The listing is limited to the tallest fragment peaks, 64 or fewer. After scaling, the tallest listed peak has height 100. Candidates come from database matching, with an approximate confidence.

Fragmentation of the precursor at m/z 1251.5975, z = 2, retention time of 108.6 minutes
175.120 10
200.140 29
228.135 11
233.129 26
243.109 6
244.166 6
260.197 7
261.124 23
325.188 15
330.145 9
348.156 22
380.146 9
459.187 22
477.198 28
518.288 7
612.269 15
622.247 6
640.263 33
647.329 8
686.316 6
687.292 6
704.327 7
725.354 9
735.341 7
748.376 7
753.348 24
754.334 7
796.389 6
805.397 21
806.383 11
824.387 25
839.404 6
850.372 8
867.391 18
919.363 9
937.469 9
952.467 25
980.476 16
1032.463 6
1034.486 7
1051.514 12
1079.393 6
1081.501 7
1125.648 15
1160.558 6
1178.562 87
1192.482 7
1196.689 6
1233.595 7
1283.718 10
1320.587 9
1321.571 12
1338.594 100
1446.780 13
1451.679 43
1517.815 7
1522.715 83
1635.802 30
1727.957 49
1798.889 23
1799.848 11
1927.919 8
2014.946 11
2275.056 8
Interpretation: NLPYSEYIAIC(cam)PEFGTEEELK - 99%
Elemental formula: C113H168N24O38S
Theoretical neutral mass: 2501.1672 Da
Precursor error: +5.3 ppm
Share of listed intensity explained: 71%
Backbone bonds with an ion: 17 of 20
Precursor neutral mass: 2501.180 Da
Residues whose order the peaks leave open: N1-L2, L20-K21
Ion assignments: 200.140 is a2; 228.135 is b2; 233.129 is PY-CO internal; 260.197 is y2; 261.124 is PY internal; 325.188 is b3; 330.145 is PYS-H2O internal; 348.156 is PYS internal; 380.146 is YSE internal; 477.198 is PYSE internal; 518.288 is y4; 640.263 is PYSEY internal; 647.329 is y5; 686.316 is b6-H2O; 704.327 is b6; 748.376 is y6; 753.348 is y13-NH3++; 805.397 is y7; 850.372 is b7-NH3; 867.391 is b7; 952.467 is y8; 980.476 is b8; 1034.486 is b9-NH3; 1051.514 is b9; 1081.501 is y9; 1160.558 is y10-H2O; 1178.562 is y10; 1320.587 is y11-H2O; 1321.571 is y11-NH3; 1338.594 is y11; 1451.679 is y12; 1522.715 is y13; 1635.802 is y14; 1927.919 is y16; 2014.946 is y17; 2275.056 is y19

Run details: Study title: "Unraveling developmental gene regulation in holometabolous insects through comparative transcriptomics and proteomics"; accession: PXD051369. Sample origin: Bombyx mori. The sample: material: whole animal; time: pupa, day 3 post-pupation; stage: pupa. Proteolysis: trypsin. MS instrument: Orbitrap Exploris 480 | fragmentation: HCD.